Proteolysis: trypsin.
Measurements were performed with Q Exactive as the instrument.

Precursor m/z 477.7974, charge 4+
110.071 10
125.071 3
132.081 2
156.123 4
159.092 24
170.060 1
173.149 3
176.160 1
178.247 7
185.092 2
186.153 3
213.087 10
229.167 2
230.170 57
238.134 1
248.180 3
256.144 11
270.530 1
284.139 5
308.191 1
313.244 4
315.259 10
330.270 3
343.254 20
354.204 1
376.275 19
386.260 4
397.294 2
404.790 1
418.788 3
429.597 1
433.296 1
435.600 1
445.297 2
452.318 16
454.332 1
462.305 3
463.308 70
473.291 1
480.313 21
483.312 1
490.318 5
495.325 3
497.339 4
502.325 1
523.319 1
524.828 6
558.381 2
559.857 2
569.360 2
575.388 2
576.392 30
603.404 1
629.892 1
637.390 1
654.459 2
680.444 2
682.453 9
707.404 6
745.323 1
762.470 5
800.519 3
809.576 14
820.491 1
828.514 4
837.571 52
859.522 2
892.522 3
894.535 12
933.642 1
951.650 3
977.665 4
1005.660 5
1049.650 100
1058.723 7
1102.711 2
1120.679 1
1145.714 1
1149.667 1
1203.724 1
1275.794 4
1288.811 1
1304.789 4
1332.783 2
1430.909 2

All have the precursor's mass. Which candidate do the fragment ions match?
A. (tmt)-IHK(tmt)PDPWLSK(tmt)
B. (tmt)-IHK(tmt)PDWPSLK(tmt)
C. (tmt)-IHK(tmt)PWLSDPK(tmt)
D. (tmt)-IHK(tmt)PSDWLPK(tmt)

A ((tmt)-IHK(tmt)PDPWLSK(tmt)).

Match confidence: high, 99%
Labelled peaks: 110.071 (immonium H), 159.092 (immonium W), 185.092 (PD-CO internal), 213.087 (PD internal), 230.170 (cleaved tag), 256.144 (PW-CO internal), 284.139 (PW internal), 315.259 (a1+), 343.254 (b1+), 376.275 (y1+), 445.297 (y2-H2O+), 452.318 (a2+), 462.305 (b2-H2O+), 463.308 (y2+), 473.291 (precursor-H2O++++), 480.313 (b2+), 495.325 (HK(tmt) internal), 558.381 (y3-H2O+), 576.392 (y3+), 707.404 (HK(tmt)PD internal), 762.470 (y4+), 809.576 (a3+), 837.571 (b3+), 859.522 (y5+), 1049.650 (b5+), 1304.789 (a7+), 1332.783 (b7+)